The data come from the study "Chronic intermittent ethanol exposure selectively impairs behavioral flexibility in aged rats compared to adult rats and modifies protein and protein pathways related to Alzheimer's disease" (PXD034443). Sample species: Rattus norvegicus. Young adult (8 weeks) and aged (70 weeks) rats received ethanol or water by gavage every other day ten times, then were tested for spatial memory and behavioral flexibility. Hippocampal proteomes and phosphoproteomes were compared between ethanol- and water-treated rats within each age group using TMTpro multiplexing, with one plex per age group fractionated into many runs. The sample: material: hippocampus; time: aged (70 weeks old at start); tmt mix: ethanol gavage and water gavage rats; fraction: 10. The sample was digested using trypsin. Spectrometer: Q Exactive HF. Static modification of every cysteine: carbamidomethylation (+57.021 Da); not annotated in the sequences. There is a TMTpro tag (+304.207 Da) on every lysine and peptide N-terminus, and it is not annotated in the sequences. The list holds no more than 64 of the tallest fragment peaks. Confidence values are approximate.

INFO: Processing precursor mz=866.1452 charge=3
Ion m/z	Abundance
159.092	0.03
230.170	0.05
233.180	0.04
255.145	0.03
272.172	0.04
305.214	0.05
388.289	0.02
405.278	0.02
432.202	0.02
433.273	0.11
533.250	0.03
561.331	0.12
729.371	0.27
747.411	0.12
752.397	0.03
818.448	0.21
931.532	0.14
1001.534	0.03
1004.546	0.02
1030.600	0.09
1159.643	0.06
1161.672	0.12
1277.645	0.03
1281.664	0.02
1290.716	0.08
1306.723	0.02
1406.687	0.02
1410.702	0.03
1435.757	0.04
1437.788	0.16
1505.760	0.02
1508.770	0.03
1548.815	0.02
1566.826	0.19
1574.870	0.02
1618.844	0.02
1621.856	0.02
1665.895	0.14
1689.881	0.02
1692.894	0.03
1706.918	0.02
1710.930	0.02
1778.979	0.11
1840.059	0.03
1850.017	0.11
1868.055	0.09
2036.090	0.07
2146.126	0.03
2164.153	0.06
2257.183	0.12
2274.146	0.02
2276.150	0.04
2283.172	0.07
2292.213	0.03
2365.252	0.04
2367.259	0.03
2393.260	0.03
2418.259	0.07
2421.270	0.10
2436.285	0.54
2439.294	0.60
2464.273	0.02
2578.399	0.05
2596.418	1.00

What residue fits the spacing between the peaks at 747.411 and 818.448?
Observed 71.037, residue mass 71.037, matched to alanine (A).

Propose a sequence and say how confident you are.
QQWALVEFEKPVTCPR
Match probability: 0.99

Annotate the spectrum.
imm. W = 159.092, y2-NH3 = 255.145, y2 = 272.172, whole tag = 305.214, a1 = 405.278, y3 = 432.202, b1 = 433.273, y4 = 533.250, b2 = 561.331, y6 = 729.371, b3 = 747.411, b4 = 818.448, b5 = 931.532, b6 = 1030.600, b7 = 1159.643, y7 = 1161.672, y8 = 1290.716, b9 = 1435.757, y9 = 1437.788, y10-H2O = 1548.815, y10 = 1566.826, y11 = 1665.895, y12 = 1778.979, a10 = 1840.059, y13 = 1850.017, b10 = 1868.055, y14 = 2036.090, y15-H2O = 2146.126, y15 = 2164.153, parent = 2596.418

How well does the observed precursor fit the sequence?
Compared with the calculated m/z (866.1449), the error amounts to +0.4 ppm.

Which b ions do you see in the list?
b1, b2, b3, b4, b5, b6, b7, b9 and b10.

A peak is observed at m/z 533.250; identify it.
m/z 533.250 is identified as y4, representing the last 4 residues (TCPR), charge 1+.